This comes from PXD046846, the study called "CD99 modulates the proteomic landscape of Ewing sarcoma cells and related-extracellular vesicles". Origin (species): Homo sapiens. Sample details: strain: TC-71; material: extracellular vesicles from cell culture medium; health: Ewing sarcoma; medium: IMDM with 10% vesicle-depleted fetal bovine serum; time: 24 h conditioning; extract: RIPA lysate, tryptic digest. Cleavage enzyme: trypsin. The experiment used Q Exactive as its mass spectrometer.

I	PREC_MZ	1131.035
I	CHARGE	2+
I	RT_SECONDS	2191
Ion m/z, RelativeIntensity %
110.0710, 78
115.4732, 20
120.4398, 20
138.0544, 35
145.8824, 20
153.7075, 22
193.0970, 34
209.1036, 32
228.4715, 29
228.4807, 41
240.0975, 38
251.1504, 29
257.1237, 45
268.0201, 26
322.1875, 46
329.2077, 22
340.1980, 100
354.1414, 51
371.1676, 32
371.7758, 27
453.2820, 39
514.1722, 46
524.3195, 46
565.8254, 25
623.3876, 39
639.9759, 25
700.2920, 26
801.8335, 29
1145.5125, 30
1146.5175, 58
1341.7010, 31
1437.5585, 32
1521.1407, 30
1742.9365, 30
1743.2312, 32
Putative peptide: QQNC[Carbamidomethyl]QGGFSSTQDTVVALHAL
Conf.: 90%
Other contenders: none
Formula: C94H149N29O34S | Monoisotopic mass: 2260.0542 Da | Explained intensity: 52% | Protein: Alpha-2-macroglobulin (A2M, Q7SIH1) | Residues: 1278-1298 | Termini: one end was not made by the enzyme | Order not shown by the fragments: C4-F8, S9-V15, H19-L21
Ions assigned: y3 340.1980; imm(H) 110.0710; b3-NH3 354.1414; y5 524.3195; b4-NH3 514.1722; y3-H2O 322.1875; b2 257.1237; y6 623.3876; y4 453.2820; b2-NH3 240.0975; internal HA 209.1036; b3 371.1676; y13 1341.7010; internal LH 251.1504